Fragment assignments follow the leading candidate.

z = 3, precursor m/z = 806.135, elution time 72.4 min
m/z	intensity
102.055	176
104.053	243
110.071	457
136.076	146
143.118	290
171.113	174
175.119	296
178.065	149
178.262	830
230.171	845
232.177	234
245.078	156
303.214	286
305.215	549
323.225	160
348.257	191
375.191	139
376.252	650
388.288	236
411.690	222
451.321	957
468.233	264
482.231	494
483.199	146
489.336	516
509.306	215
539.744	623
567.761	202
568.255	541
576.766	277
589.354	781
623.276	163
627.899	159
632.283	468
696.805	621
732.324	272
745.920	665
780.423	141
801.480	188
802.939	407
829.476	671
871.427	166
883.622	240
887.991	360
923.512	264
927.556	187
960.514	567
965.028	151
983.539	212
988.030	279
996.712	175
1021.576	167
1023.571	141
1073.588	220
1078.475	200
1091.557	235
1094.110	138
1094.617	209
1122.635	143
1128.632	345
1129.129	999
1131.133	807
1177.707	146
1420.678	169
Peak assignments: y1 +K(tmtpro) = 451.321 | y2 +K(tmtpro) = 883.622 | y3 +L = 996.712 | y5^2 +EE = 627.899 | b1 +(tmtpro)-A = 376.252 | b2 +I = 489.336 | b6 = 829.476 | b7 +M = 960.514 | b8 +M = 1091.557 | b11 +AEE = 1420.678 | b13^2 +LK(tmtpro) = 983.539 | a1 = 348.257 | a6 = 801.480 | immonium E = 102.055 | immonium M = 104.053 | cleaved tag = 305.215
Putative IDs:
#1 (tmtpro)-AITD(-h2o)AAMMAEELK(tmtpro)K(tmtpro)	0.55
#2 (tmtpro)-AIT(-h2o)DAAMMAEELK(tmtpro)K(tmtpro)	0.30
The fragments leave the site open.
Observed mass: 2415.383 Da

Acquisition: The sample derives from Mus musculus. Sample details: material: heart. Proteolysis was carried out with trypsin. Spectra were acquired by HCD fragmentation; the instrument was Orbitrap Fusion Lumos.